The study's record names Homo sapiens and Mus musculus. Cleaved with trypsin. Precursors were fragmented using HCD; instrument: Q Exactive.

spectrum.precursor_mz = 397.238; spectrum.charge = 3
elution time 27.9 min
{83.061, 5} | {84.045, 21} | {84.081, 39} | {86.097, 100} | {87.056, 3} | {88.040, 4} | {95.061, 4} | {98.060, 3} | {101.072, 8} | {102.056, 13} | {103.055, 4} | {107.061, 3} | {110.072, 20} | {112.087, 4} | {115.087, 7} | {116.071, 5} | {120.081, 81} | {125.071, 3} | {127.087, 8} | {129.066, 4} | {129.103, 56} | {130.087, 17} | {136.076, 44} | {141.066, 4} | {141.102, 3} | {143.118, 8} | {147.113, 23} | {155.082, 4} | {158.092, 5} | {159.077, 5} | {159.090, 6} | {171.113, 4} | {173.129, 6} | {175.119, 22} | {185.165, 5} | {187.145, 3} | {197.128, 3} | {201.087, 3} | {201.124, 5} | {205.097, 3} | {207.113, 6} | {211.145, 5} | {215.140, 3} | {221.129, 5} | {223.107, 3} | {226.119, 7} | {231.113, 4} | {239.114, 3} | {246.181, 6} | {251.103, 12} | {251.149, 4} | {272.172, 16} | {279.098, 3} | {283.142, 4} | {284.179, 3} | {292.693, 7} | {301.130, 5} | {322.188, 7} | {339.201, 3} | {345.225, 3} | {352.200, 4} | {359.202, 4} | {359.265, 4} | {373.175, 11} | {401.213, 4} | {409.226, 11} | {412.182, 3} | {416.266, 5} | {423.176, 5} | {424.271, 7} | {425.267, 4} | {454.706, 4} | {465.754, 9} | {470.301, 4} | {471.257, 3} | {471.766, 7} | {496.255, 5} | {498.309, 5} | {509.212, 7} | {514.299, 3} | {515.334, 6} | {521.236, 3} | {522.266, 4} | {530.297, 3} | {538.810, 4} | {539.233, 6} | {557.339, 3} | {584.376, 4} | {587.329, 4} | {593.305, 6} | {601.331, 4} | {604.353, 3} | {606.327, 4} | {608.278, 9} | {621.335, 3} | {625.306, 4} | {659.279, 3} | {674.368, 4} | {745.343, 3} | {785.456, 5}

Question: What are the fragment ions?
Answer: 84.045 = Imm-Q-NH3, 84.081 = Imm-K-NH3, 86.097 = Imm-L/I, 101.072 = Imm-Q, 129.103 = y1-H2O, 130.087 = y1-NH3, 136.076 = Imm-Y, 147.113 = y1, 246.181 = y2, 283.142 = internal GPQ, 284.179 = y5-NH3++, 292.693 = y5++, 339.201 = internal PQI, 359.265 = y3, 465.754 = y9-H2O++, 470.301 = y4-NH3, 530.297 = y10-NH3++, 538.810 = y10++, 584.376 = y5, 606.327 = b6, 785.456 = y8

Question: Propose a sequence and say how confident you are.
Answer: IKYSGGPQIVK, probability 0.99

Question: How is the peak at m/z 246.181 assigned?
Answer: The ion y2 gives the peak at m/z 246.181; it corresponds to the last 2 residues (VK), charge 1+.

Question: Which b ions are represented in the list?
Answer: b6.

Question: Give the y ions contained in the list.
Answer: y1, y2, y3, y5, y8 and y10.

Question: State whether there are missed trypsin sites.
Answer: 1, on the C-terminal side of K2.